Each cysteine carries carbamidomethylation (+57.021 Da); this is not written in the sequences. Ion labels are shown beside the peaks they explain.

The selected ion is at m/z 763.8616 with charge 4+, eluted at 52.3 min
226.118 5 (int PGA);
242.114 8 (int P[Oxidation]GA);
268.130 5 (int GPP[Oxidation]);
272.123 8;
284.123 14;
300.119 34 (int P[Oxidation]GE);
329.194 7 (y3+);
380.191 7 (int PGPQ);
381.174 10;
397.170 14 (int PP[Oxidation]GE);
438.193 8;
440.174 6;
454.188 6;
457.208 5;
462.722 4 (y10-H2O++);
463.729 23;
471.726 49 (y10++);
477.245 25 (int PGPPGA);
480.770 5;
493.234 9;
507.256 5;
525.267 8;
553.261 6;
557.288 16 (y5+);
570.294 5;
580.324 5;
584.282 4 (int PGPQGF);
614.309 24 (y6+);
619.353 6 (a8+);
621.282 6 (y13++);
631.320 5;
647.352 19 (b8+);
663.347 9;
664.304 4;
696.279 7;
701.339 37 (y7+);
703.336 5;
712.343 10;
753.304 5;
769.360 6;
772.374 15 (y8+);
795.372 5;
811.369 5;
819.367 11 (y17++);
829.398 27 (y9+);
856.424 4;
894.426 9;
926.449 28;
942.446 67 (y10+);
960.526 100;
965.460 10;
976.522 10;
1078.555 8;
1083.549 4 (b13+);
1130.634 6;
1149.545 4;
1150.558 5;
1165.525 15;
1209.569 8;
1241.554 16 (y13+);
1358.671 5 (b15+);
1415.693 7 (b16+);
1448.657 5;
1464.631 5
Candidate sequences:
1) GLPGPPGAPGPQGFQGPP[Oxidation]GEP[Oxidation]GEP[Oxidation]GASGPMGPR | 30%
2) anything else | 70%

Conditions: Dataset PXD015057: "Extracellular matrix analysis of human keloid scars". The analysed material came from Homo sapiens. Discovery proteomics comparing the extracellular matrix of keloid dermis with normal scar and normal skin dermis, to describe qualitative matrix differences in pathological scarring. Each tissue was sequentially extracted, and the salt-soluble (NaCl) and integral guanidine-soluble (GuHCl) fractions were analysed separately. Protein cleavage by trypsin. Acquisition instrument: Q Exactive.